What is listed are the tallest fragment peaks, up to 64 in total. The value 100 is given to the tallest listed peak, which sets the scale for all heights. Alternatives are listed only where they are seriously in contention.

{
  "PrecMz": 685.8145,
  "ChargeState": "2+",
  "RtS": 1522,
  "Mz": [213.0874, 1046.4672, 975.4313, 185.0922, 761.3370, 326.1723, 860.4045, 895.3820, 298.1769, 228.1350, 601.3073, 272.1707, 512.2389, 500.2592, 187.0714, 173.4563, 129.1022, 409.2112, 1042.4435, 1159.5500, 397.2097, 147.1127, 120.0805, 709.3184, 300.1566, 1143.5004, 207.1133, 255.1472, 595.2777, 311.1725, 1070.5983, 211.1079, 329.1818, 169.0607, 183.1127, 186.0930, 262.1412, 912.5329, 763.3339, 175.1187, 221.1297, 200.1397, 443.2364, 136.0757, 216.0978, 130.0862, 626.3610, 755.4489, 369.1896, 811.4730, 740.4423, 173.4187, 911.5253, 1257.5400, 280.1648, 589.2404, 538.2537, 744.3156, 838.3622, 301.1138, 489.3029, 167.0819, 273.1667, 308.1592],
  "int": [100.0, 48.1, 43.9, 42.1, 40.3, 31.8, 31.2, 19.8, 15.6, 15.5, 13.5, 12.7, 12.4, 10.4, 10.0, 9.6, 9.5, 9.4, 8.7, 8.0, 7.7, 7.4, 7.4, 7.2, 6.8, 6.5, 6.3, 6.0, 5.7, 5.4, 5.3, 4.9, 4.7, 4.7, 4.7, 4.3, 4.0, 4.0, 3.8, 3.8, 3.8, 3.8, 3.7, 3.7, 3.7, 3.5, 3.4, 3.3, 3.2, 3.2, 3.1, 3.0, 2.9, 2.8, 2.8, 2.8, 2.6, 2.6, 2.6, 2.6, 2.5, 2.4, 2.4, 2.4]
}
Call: INTFGENGEFDK - 0.99
Mods: none; Elemental formula: C60H87N15O22; Error: -0.4 ppm; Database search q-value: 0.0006; Source protein: Tetratricopeptide repeat protein (HMPREF0397_0107, D5RA72); Position in protein: 9-20; Protein's organism: Fusobacterium nucleatum; Precursor neutral mass: 1369.614 Da; Order not fixed by the main ion series: none
Assignments:
* 120.0805 = immonium F
* 129.1022 = y1-H2O
* 130.0862 = y1-NH3
* 147.1127 = y1
* 200.1397 = a2
* 211.1079 = b2-NH3
* 228.1350 = b2
* 262.1412 = y2
* 311.1725 = b3-H2O
* 329.1818 = b3
* 409.2112 = y3
* 538.2537 = y4
* 595.2777 = y5
* 709.3184 = y6
* 838.3622 = y7
* 895.3820 = y8
* 1042.4435 = y9
* 1143.5004 = y10
* 1257.5400 = y11

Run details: Derived from Fusobacterium nucleatum subsp. nucleatum ATCC 23726. The sample: strain: ATCC 23726. Proteolysis: trypsin. The mass spectrometer used was Orbitrap Fusion, with HCD as the fragmentation method.